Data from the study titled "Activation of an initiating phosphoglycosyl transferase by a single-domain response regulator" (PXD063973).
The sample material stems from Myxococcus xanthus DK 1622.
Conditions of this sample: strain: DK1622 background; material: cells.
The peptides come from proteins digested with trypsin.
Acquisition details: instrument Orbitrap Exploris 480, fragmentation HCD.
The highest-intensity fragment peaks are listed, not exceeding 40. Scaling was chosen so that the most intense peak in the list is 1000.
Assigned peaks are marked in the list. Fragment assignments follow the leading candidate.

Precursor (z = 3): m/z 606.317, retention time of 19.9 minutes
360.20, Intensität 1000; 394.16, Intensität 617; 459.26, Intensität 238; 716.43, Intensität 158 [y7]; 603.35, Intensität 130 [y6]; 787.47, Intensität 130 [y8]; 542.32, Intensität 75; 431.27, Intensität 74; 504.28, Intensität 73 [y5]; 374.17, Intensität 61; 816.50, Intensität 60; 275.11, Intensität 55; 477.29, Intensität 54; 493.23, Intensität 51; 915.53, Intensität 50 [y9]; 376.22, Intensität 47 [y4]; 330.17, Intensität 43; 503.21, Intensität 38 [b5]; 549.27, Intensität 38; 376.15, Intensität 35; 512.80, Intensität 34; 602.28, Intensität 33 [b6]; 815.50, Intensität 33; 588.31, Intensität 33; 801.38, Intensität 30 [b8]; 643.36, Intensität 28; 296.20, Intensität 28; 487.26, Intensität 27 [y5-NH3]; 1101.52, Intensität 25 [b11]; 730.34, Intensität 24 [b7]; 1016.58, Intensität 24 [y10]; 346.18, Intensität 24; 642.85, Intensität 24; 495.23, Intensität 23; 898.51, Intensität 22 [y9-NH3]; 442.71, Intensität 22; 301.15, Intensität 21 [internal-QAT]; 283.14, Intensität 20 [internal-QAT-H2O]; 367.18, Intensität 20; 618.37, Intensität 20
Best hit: ASSEQVQATQALVQGTAK [secure, 99%]
Chemical formula: C75H129N23O29
Observed mass: 1815.929 Da
Order not fixed by the main ion series: A1-Q5, G15-K18